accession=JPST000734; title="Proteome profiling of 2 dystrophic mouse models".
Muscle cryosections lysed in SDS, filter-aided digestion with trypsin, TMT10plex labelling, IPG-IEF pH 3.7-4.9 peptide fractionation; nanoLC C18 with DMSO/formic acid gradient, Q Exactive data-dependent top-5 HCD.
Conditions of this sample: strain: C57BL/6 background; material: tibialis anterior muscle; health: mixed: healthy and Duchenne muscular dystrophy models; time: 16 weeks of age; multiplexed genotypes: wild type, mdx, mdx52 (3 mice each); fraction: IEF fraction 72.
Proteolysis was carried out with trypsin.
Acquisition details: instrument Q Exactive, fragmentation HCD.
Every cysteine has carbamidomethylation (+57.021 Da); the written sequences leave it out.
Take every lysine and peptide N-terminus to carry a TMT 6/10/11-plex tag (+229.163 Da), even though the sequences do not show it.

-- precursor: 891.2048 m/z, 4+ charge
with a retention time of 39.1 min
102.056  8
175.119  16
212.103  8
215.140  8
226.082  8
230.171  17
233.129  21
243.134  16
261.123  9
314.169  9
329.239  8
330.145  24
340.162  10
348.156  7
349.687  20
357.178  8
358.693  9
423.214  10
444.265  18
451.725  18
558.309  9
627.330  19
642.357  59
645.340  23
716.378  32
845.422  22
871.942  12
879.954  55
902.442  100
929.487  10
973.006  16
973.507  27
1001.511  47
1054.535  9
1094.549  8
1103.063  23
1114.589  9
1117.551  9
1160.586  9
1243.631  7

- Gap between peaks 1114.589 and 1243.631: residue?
  Between the peaks lies a gap of 129.042, matching glutamate (E), for which the residue mass is 129.043.

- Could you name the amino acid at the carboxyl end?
  Arginine, symbol R.

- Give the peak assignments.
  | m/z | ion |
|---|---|
| 175.119 | y1 +R |
| 642.357 | y6 |
| 879.954 | y15^2 |
| 929.487 | y16^2 +V |
| 973.006 | y17^2 +S |
| 1054.535 | y18^2 +Y |
| 1103.063 | y19^2 +P |
| 329.239 | b1 +V |
| 444.265 | b2 +D |
| 558.309 | b3 +N |
| 645.340 | b4 +S |
| 716.378 | b5 +A |
| 845.422 | b6 +E |
| 902.442 | b7 +G |
| 1001.511 | b8 +V |
| 1114.589 | b9 +I |
| 1243.631 | b10 +E |
| 1094.549 | y19-NH3^2 |
| 627.330 | b4-H2O |
| 212.103 | NP internal |
| 215.140 | IE-CO internal |
| 233.129 | PY-CO internal |
| 243.134 | IE internal |
| 261.123 | PY internal |
| 330.145 | PYS-H2O internal |
| 340.162 | PNQ internal |
| 348.156 | PYS internal |
| 357.178 | IEN internal |
| 102.056 | imm(E) |
| 230.171 | whole tag |
| 973.507 | y17^2 iso1 |

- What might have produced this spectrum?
  - VDNSAEGVIENPYSVPNQIHQNREPPSSVR	confident, 99%

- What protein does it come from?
  Isoform 3 of Titin (Ttn, A2ASS6-3), residues 3722 to 3751.

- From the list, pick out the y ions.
  y1, y6, y15, y16, y17, y18 and y19.

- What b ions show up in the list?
  b1, b2, b3, b4, b5, b6, b7, b8, b9 and b10.